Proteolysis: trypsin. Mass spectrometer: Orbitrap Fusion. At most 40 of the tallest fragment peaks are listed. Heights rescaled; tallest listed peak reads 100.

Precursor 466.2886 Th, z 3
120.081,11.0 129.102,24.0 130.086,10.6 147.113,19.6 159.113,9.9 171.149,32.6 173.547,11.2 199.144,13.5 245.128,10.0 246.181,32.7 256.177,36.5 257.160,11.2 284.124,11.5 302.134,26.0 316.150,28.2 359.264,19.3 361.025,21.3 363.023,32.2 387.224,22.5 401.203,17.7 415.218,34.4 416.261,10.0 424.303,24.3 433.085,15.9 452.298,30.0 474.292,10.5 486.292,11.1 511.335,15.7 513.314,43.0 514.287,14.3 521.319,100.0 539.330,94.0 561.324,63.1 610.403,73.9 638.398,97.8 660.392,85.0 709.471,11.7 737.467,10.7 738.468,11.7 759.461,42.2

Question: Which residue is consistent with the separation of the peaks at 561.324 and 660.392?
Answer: The match is valine (V): gap 99.068, residue mass 99.068.

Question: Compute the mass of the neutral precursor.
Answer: Computed: 1395.844 Da. Method: (m/z − 1.00728) × 3.

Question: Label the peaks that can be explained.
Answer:
ion	m/z
y1	147.113
y2	246.181
y3	359.264
y4	474.292
y5	561.324
y6	660.392
y7	759.461
b2	256.177
b4	452.298
b5	539.330
b6	638.398
b7	737.467
y1-H2O	129.102
y1-NH3	130.086
b2-NH3 2+	120.081
b5-H2O	521.319
a4	424.303
a5	511.335
a6	610.403
a7	709.471
internal VV-CO	171.149
internal VV	199.144
internal VSD-H2O	284.124
internal VSD	302.134
internal SDI	316.150
internal VVSD	401.203
internal VSDI	415.218

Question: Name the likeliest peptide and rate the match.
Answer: {"RVPVSVVVSDIVK": "near certain"}

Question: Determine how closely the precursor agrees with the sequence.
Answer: Computed m/z 466.2889, giving -0.7 ppm error.

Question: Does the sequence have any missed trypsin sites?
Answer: Yes, 1; the enzyme did not cut after R1.